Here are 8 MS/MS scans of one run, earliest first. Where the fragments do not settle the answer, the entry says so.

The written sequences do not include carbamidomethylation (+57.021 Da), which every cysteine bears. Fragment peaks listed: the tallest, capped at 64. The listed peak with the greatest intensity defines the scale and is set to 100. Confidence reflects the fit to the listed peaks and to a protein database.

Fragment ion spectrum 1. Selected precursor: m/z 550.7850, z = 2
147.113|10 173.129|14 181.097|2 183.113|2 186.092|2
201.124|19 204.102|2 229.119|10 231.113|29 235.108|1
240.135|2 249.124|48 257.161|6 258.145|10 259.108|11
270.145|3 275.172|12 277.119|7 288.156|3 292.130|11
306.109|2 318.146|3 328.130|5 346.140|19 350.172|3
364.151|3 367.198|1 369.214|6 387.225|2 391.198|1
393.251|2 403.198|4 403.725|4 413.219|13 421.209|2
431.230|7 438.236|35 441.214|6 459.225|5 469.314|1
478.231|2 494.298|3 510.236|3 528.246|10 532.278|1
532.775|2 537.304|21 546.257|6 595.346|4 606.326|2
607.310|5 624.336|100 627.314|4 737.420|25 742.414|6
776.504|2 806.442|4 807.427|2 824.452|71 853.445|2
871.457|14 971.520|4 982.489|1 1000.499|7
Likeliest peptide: VEEFTTFVK at M+1
Match confidence: 90%
Interpreted peaks:
147.113|10[y1] 173.129|14[?] 181.097|2[?] 183.113|2[?] 186.092|2[?]
201.124|19[a2] 204.102|2[?] 229.119|10[b2] 231.113|29[?] 235.108|1[?]
240.135|2[?] 249.124|48[?] 257.161|6[?] 258.145|10[?] 259.108|11[?]
270.145|3[?] 275.172|12[?] 277.119|7[?] 288.156|3[?] 292.130|11[?]
306.109|2[?] 318.146|3[?] 328.130|5[?] 346.140|19[?] 350.172|3[?]
364.151|3[?] 367.198|1[?] 369.214|6[?] 387.225|2[?] 391.198|1[?]
393.251|2[y3] 403.198|4[?] 403.725|4[?] 413.219|13[?] 421.209|2[?]
431.230|7[?] 438.236|35[?] 441.214|6[?] 459.225|5[?] 469.314|1[?]
478.231|2[?] 494.298|3[y4] 510.236|3[?] 528.246|10[?] 532.278|1[?]
532.775|2[?] 537.304|21[?] 546.257|6[?] 595.346|4[y5] 606.326|2[?]
607.310|5[?] 624.336|100[?] 627.314|4[?] 737.420|25[?] 742.414|6[y6]
776.504|2[?] 806.442|4[?] 807.427|2[?] 824.452|71[?] 853.445|2[y7-H2O]
871.457|14[y7] 971.520|4[?] 982.489|1[y8-H2O] 1000.499|7[y8]

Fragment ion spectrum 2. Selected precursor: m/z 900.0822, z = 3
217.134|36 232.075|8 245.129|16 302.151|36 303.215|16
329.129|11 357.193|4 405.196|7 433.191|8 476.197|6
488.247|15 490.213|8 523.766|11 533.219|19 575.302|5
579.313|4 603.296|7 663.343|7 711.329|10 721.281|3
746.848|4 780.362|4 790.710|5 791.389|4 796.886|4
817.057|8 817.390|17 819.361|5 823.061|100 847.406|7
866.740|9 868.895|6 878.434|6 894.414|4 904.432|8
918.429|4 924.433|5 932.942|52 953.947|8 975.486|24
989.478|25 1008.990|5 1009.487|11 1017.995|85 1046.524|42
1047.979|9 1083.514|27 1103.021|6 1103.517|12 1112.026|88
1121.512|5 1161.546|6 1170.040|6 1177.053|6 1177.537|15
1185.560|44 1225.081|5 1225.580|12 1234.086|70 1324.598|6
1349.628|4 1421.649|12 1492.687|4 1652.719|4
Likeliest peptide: [Carbamyl]-GMPFGMGLGNTSRSTDAPSQSTGDRK
Match confidence: 85%
Interpreted peaks:
217.134|36[PF-CO internal] 232.075|8[b2] 245.129|16[PF internal] 302.151|36[PFG internal] 303.215|16[y2]
329.129|11[b3] 357.193|4[?] 405.196|7[?] 433.191|8[MPFG internal] 476.197|6[b4]
488.247|15[y9^2] 490.213|8[PFGMG internal] 523.766|11[y10^2] 533.219|19[b5] 575.302|5[?]
579.313|4[?] 603.296|7[PFGMGL internal] 663.343|7[y6] 711.329|10[?] 721.281|3[b7]
746.848|4[?] 780.362|4[?] 790.710|5[y23^3] 791.389|4[?] 796.886|4[y15^2]
817.057|8[?] 817.390|17[?] 819.361|5[?] 823.061|100[y24^3] 847.406|7[y16^2]
866.740|9[y25^3] 868.895|6[?] 878.434|6[y8] 894.414|4[parent-NH3^3] 904.432|8[y17^2]
918.429|4[?] 924.433|5[y18-NH3^2] 932.942|52[y18^2] 953.947|8[?] 975.486|24[y9]
989.478|25[y19^2] 1008.990|5[y20-H2O^2] 1009.487|11[y20-NH3^2] 1017.995|85[y20^2] 1046.524|42[y10]
1047.979|9[?] 1083.514|27[y21^2] 1103.021|6[y22-H2O^2] 1103.517|12[y22-NH3^2] 1112.026|88[y22^2]
1121.512|5[?] 1161.546|6[y11] 1170.040|6[?] 1177.053|6[y23-NH3^2] 1177.537|15[?]
1185.560|44[y23^2] 1225.081|5[y24-H2O^2] 1225.580|12[y24-NH3^2] 1234.086|70[y24^2] 1324.598|6[?]
1349.628|4[parent^2] 1421.649|12[?] 1492.687|4[?] 1652.719|4[b16]

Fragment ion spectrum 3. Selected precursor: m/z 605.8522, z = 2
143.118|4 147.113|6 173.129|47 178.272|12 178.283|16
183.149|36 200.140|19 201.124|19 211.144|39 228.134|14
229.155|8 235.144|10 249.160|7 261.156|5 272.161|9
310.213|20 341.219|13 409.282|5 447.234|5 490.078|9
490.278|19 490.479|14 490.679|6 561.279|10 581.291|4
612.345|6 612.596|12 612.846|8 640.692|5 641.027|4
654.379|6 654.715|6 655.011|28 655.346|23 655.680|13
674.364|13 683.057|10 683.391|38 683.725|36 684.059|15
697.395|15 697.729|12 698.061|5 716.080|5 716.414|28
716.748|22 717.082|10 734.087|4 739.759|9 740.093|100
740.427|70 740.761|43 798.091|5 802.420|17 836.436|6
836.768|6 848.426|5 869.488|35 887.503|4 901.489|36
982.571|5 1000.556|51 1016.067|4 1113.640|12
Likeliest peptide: PLVVQLNWNK
Match confidence: 99%
Interpreted peaks:
143.118|4[?] 147.113|6[y1] 173.129|47[?] 178.272|12[?] 178.283|16[?]
183.149|36[a2] 200.140|19[?] 201.124|19[?] 211.144|39[b2] 228.134|14[?]
229.155|8[?] 235.144|10[?] 249.160|7[?] 261.156|5[y2] 272.161|9[?]
310.213|20[b3] 341.219|13[VQL internal] 409.282|5[b4] 447.234|5[y3] 490.078|9[?]
490.278|19[?] 490.479|14[?] 490.679|6[?] 561.279|10[y4] 581.291|4[?]
612.345|6[?] 612.596|12[?] 612.846|8[?] 640.692|5[?] 641.027|4[?]
654.379|6[?] 654.715|6[?] 655.011|28[?] 655.346|23[?] 655.680|13[?]
674.364|13[y5] 683.057|10[?] 683.391|38[?] 683.725|36[?] 684.059|15[?]
697.395|15[?] 697.729|12[?] 698.061|5[?] 716.080|5[?] 716.414|28[?]
716.748|22[?] 717.082|10[?] 734.087|4[?] 739.759|9[?] 740.093|100[?]
740.427|70[?] 740.761|43[?] 798.091|5[?] 802.420|17[y6] 836.436|6[?]
836.768|6[?] 848.426|5[?] 869.488|35[?] 887.503|4[?] 901.489|36[y7]
982.571|5[?] 1000.556|51[y8] 1016.067|4[?] 1113.640|12[y9]

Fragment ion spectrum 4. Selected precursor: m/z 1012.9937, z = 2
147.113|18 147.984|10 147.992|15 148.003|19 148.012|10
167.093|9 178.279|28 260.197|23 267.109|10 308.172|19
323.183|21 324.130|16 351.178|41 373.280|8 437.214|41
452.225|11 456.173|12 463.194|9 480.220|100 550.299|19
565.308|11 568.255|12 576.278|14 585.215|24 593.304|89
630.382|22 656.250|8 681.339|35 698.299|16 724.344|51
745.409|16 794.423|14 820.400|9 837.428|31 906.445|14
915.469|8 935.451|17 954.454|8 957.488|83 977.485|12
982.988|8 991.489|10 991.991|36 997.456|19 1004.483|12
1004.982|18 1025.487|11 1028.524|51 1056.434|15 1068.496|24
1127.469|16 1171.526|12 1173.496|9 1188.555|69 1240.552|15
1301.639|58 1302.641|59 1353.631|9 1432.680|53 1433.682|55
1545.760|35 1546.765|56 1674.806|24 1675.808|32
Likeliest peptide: [Carbamyl]-LGHELMLCAPDDQELLK
Match confidence: 90%
Interpreted peaks:
147.113|18[y1] 147.984|10[?] 147.992|15[?] 148.003|19[?] 148.012|10[?]
167.093|9[?] 178.279|28[?] 260.197|23[y2] 267.109|10[HE internal] 308.172|19[?]
323.183|21[a3] 324.130|16[GHE internal] 351.178|41[b3] 373.280|8[y3] 437.214|41[GHEL internal]
452.225|11[a4] 456.173|12[PDDQ internal] 463.194|9[?] 480.220|100[b4] 550.299|19[?]
565.308|11[a5] 568.255|12[?] 576.278|14[?] 585.215|24[PDDQE internal] 593.304|89[b5]
630.382|22[y5] 656.250|8[?] 681.339|35[?] 698.299|16[b12^2] 724.344|51[b6]
745.409|16[y6] 794.423|14[?] 820.400|9[?] 837.428|31[b7] 906.445|14[y15^2]
915.469|8[?] 935.451|17[?] 954.454|8[?] 957.488|83[y8] 977.485|12[?]
982.988|8[?] 991.489|10[?] 991.991|36[?] 997.456|19[b8] 1004.483|12[parent-NH3^2]
1004.982|18[parent-NH3^2 M+1] 1025.487|11[?] 1028.524|51[y9] 1056.434|15[?] 1068.496|24[b9]
1127.469|16[?] 1171.526|12[y10-NH3] 1173.496|9[?] 1188.555|69[y10] 1240.552|15[?]
1301.639|58[y11] 1302.641|59[y11 M+1] 1353.631|9[?] 1432.680|53[y12] 1433.682|55[y12 M+1]
1545.760|35[y13] 1546.765|56[y13 M+1] 1674.806|24[y14] 1675.808|32[y14 M+1]

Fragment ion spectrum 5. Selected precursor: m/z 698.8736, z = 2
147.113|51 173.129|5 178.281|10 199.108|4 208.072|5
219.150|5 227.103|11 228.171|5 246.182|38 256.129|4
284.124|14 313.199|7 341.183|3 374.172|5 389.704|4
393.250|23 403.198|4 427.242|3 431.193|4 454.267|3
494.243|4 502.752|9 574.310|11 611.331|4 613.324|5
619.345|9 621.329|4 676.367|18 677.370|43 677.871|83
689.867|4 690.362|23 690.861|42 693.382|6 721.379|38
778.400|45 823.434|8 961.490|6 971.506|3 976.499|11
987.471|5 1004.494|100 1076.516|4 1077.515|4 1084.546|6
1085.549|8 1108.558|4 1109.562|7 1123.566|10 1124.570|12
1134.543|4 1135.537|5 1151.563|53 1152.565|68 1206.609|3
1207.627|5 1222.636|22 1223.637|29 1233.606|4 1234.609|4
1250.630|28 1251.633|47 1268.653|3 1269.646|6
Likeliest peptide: [Carbamyl]-LRNFFGPEFVK
Match confidence: 65%
Interpreted peaks:
147.113|51[y1] 173.129|5[?] 178.281|10[?] 199.108|4[PE-CO internal] 208.072|5[?]
219.150|5[?] 227.103|11[PE internal] 228.171|5[y2-H2O] 246.182|38[y2] 256.129|4[?]
284.124|14[GPE internal] 313.199|7[b2] 341.183|3[?] 374.172|5[PEF internal] 389.704|4[b6^2]
393.250|23[y3] 403.198|4[?] 427.242|3[b3] 431.193|4[FGPE internal] 454.267|3[?]
494.243|4[b8-NH3^2] 502.752|9[b8^2] 574.310|11[b4] 611.331|4[?] 613.324|5[?]
619.345|9[y5] 621.329|4[?] 676.367|18[y6] 677.370|43[?] 677.871|83[?]
689.867|4[parent-H2O^2] 690.362|23[parent-NH3^2] 690.861|42[?] 693.382|6[a5] 721.379|38[b5]
778.400|45[b6] 823.434|8[y7] 961.490|6[?] 971.506|3[?] 976.499|11[a8]
987.471|5[b8-NH3] 1004.494|100[b8] 1076.516|4[?] 1077.515|4[?] 1084.546|6[y9]
1085.549|8[y9 M+1] 1108.558|4[?] 1109.562|7[?] 1123.566|10[a9] 1124.570|12[a9 M+1]
1134.543|4[b9-NH3] 1135.537|5[b9-NH3 M+1] 1151.563|53[b9] 1152.565|68[b9 M+1] 1206.609|3[?]
1207.627|5[?] 1222.636|22[y10-H2O] 1223.637|29[y10-H2O M+1] 1233.606|4[b10-NH3] 1234.609|4[b10-NH3 M+1]
1250.630|28[b10] 1251.633|47[?] 1268.653|3[?] 1269.646|6[?]

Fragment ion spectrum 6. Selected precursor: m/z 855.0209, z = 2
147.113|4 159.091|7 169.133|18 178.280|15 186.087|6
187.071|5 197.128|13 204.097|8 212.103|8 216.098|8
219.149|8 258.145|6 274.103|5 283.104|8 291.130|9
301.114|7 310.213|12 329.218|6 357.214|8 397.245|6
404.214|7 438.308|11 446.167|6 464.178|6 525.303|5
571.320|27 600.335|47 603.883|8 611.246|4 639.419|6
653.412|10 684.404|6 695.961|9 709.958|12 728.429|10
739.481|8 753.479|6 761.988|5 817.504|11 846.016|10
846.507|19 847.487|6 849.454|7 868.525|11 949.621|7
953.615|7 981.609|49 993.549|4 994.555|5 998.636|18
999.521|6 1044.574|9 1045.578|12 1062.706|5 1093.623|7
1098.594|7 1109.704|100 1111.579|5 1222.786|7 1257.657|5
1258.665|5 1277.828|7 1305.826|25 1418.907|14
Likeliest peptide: IGSVLLRELKPVLSQG
Match confidence: 99%
Interpreted peaks:
147.113|4[?] 159.091|7[?] 169.133|18[PV-CO internal] 178.280|15[?] 186.087|6[y2-H2O]
187.071|5[y2-NH3] 197.128|13[PV internal] 204.097|8[y2] 212.103|8[?] 216.098|8[SQ internal]
219.149|8[?] 258.145|6[b3] 274.103|5[y3-NH3] 283.104|8[?] 291.130|9[y3]
301.114|7[?] 310.213|12[PVL internal] 329.218|6[a4] 357.214|8[b4] 397.245|6[PVLS internal]
404.214|7[y4] 438.308|11[LKPV internal] 446.167|6[?] 464.178|6[?] 525.303|5[PVLSQ internal]
571.320|27[?] 600.335|47[y6] 603.883|8[b11^2] 611.246|4[?] 639.419|6[?]
653.412|10[b12^2] 684.404|6[?] 695.961|9[?] 709.958|12[b13^2] 728.429|10[y7]
739.481|8[b7] 753.479|6[b14^2] 761.988|5[?] 817.504|11[b15^2] 846.016|10[parent-H2O^2]
846.507|19[parent-NH3^2] 847.487|6[?] 849.454|7[?] 868.525|11[b8] 949.621|7[?]
953.615|7[a9] 981.609|49[b9] 993.549|4[?] 994.555|5[?] 998.636|18[?]
999.521|6[?] 1044.574|9[?] 1045.578|12[?] 1062.706|5[?] 1093.623|7[?]
1098.594|7[?] 1109.704|100[b10] 1111.579|5[?] 1222.786|7[?] 1257.657|5[?]
1258.665|5[?] 1277.828|7[a12] 1305.826|25[b12] 1418.907|14[b13]

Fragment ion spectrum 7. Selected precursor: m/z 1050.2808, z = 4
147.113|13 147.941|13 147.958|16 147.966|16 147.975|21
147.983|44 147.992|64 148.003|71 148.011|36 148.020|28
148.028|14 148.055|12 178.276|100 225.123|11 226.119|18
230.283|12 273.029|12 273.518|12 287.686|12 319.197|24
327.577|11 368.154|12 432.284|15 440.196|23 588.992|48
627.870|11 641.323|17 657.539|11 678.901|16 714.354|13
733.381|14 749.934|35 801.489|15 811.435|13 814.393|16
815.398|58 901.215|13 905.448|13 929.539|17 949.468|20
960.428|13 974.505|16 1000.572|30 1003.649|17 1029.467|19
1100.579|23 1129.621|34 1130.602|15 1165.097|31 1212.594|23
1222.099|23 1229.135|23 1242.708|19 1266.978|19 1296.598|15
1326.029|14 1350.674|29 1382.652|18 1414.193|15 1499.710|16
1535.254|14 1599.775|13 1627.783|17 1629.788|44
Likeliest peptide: ENGVNSPRMDLTLAELQEMASRQQQQIEAQQQLLATK at M+1
Match confidence: 90%
Interpreted peaks:
147.113|13[y1] 147.941|13[?] 147.958|16[?] 147.966|16[?] 147.975|21[?]
147.983|44[?] 147.992|64[?] 148.003|71[?] 148.011|36[?] 148.020|28[?]
148.028|14[?] 148.055|12[?] 178.276|100[?] 225.123|11[?] 226.119|18[?]
230.283|12[?] 273.029|12[?] 273.518|12[?] 287.686|12[?] 319.197|24[y3]
327.577|11[?] 368.154|12[?] 432.284|15[y4] 440.196|23[?] 588.992|48[?]
627.870|11[?] 641.323|17[?] 657.539|11[?] 678.901|16[?] 714.354|13[b13^2]
733.381|14[?] 749.934|35[?] 801.489|15[y7] 811.435|13[?] 814.393|16[b15^2]
815.398|58[?] 901.215|13[?] 905.448|13[?] 929.539|17[y8] 949.468|20[?]
960.428|13[?] 974.505|16[?] 1000.572|30[y9] 1003.649|17[?] 1029.467|19[?]
1100.579|23[y19^2] 1129.621|34[y10] 1130.602|15[?] 1165.097|31[y20^2] 1212.594|23[?]
1222.099|23[b22^2] 1229.135|23[y21^2] 1242.708|19[y11] 1266.978|19[?] 1296.598|15[b12-H2O]
1326.029|14[?] 1350.674|29[?] 1382.652|18[?] 1414.193|15[b25^2] 1499.710|16[?]
1535.254|14[?] 1599.775|13[a15] 1627.783|17[b15] 1629.788|44[?]

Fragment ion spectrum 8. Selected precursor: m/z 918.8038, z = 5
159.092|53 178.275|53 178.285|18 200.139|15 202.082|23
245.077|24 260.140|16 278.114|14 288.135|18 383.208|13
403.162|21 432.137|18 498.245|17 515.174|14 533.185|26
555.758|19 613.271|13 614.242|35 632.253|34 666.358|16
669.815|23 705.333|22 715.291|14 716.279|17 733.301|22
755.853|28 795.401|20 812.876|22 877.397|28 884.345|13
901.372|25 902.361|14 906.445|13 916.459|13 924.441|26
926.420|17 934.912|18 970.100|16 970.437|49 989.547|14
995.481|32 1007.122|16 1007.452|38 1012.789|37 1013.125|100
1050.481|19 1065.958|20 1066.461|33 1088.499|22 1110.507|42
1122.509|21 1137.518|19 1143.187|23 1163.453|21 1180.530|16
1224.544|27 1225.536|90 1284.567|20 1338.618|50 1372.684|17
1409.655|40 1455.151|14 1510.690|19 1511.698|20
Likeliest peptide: NSDDTVTWDEYNIQMYDR[Deamidated]VIDFDENTALDDAEEESFRK
Match confidence: 80%
Close rivals: NSDDTVTWDEYNIQMYDRVIDFDENTALDDAEEESFRK at M+1 (10%)
Interpreted peaks (best match):
159.092|53[W immonium] 178.275|53[?] 178.285|18[?] 200.139|15[?] 202.082|23[b2]
245.077|24[DE internal] 260.140|16[TW-CO internal] 278.114|14[YN internal] 288.135|18[TW internal] 383.208|13[?]
403.162|21[TWD internal] 432.137|18[b4] 498.245|17[y8^2] 515.174|14[b5-H2O] 533.185|26[b5]
555.758|19[y9^2] 613.271|13[y10^2] 614.242|35[b6-H2O] 632.253|34[b6] 666.358|16[y5]
669.815|23[y11^2] 705.333|22[y12^2] 715.291|14[b7-H2O] 716.279|17[b7-NH3] 733.301|22[b7]
755.853|28[y13^2] 795.401|20[y6] 812.876|22[y14^2] 877.397|28[y15^2] 884.345|13[?]
901.372|25[b8-H2O] 902.361|14[b8-NH3] 906.445|13[?] 916.459|13[?] 924.441|26[y7]
926.420|17[?] 934.912|18[y16^2] 970.100|16[?] 970.437|49[y24^3] 989.547|14[?]
995.481|32[y8] 1007.122|16[?] 1007.452|38[?] 1012.789|37[?] 1013.125|100[y25^3]
1050.481|19[?] 1065.958|20[y18^2] 1066.461|33[y18^2 M+1] 1088.499|22[?] 1110.507|42[y9]
1122.509|21[y19^2] 1137.518|19[?] 1143.187|23[y28^3] 1163.453|21[b10] 1180.530|16[?]
1224.544|27[y30^3] 1225.536|90[y10] 1284.567|20[?] 1338.618|50[y11] 1372.684|17[?]
1409.655|40[y12] 1455.151|14[y24^2] 1510.690|19[?] 1511.698|20[?]

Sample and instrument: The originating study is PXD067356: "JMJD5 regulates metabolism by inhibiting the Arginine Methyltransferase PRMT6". Species listed for the study: Homo sapiens and Mus musculus. Sample details: genotype: JMJD5 wild type. The enzyme used for digestion was trypsin. Mass spectrometer: Orbitrap Fusion Lumos. Fragmentation method: HCD.